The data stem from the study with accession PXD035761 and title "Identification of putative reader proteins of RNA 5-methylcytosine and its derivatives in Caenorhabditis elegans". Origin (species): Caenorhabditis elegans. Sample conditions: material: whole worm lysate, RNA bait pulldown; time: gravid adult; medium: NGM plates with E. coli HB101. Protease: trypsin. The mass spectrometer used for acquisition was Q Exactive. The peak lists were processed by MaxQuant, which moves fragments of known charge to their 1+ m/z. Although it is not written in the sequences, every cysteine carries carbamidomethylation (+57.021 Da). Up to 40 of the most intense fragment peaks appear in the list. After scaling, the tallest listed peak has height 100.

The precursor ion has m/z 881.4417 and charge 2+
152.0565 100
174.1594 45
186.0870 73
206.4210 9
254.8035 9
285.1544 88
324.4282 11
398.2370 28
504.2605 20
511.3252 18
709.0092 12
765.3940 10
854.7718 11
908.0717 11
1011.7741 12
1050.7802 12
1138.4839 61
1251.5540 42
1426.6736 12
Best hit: ANVIILSEDSSEIDEK - 0.90
Precursor mass error: +0.5 ppm
Explained intensity: 57%
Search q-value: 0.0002
Protein: 4Fe-4S ferredoxin-type domain-containing protein (cid-1, Q09409)
Neutral mass: 1760.869 Da
Peaks accounted for:
y4 504.26
y10 1138.48
y11 +L 1251.55
b2 +AN 186.09
b3 +V 285.15
b4 +I 398.24
b5 +I 511.33